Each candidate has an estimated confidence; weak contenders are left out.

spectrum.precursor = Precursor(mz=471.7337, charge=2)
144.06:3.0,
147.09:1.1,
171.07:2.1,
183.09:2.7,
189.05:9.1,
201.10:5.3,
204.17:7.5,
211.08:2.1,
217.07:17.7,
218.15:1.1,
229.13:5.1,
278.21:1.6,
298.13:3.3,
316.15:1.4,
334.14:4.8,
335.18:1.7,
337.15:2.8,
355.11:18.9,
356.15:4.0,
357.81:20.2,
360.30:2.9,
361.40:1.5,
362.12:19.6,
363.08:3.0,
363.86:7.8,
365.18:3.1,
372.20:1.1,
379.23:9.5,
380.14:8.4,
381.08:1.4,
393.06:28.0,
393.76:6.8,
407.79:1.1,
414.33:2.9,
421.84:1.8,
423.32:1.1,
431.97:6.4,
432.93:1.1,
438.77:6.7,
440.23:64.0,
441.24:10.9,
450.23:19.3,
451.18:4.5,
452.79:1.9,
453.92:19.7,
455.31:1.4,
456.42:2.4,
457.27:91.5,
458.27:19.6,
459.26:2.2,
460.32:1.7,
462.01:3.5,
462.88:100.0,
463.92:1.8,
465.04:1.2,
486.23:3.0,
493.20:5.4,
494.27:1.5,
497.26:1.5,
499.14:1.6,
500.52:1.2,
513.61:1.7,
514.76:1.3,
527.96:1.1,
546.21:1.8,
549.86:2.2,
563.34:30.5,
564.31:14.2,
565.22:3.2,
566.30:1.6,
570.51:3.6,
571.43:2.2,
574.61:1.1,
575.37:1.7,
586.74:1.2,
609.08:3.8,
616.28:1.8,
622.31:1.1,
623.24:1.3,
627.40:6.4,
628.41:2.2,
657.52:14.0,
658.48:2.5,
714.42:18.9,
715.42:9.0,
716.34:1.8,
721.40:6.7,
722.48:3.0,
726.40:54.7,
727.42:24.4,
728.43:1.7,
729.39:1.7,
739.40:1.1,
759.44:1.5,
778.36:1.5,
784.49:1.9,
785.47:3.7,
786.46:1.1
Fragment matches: y3 +TMK (379.23); y4 +A (450.23); y5 +I (563.34); y6 +Y (726.40); b2 +DT (217.07); b3 +Y (380.14); b4 +I (493.20); b5 +A (564.31); b3-H2O (362.12); a2 (189.05); p-H2O 2+ (462.88); b3-H2O isotope (363.08); b3 isotope (381.08); y4 isotope (451.18); b4 isotope (494.27); b5 isotope (565.22); y6 isotope (727.42)
Likeliest peptide: DTYIATMK (0.99)
Chemical formula: C41H67N9O14S; Theoretical neutral mass: 941.4528 Da; Bonds covered: 4 of 7; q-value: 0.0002; From protein: Uncharacterized protein (CHLRE_12g510550v5, A0A2K3D2L5); Location: 314-321; Species: Chlamydomonas reinhardtii; Neutral mass: 941.453 Da

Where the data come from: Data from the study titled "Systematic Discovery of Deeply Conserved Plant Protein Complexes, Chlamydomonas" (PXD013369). Sample species: Chlamydomonas reinhardtii. Recorded for this sample: run type: fraction series; strain: UTEX 2337 (cell wall-less); material: whole cells; extract: nuclear extract (CelLytic PN kit); method: size exclusion fractionation (BioSep-SEC-s4000), Orbitrap Fusion; fraction: 27. Protein cleavage by trypsin. Fragments were measured at unit resolution, so match them within 0.5 m/z.